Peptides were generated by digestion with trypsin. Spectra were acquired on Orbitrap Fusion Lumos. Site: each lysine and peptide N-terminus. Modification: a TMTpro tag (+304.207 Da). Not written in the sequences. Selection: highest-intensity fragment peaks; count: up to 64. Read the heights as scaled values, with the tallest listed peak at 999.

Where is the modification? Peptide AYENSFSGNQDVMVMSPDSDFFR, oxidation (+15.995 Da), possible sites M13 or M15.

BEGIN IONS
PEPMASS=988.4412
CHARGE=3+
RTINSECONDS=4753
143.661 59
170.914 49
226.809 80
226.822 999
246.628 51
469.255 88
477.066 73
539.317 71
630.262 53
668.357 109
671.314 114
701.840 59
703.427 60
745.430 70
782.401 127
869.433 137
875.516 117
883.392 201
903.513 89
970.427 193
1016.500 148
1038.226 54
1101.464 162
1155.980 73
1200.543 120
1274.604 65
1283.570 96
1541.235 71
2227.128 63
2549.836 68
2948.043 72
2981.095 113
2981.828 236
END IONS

With the modification on M13 there is a fit to y9 at 1101.464 and y10 at 1200.543; with it on M15 there is not. The location is M13: AYENSFSGNQDVM[Oxidation]VMSPDSDFFR.

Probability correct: 0.99
Annotation:
469.26 y3
539.32 b2
668.36 b3
671.31 y5
782.40 b4
869.43 b5
883.39 y7
970.43 y8
1016.50 b6
1101.46 y9
1200.54 y10
1274.60 b9
1283.57 y11-CH4SO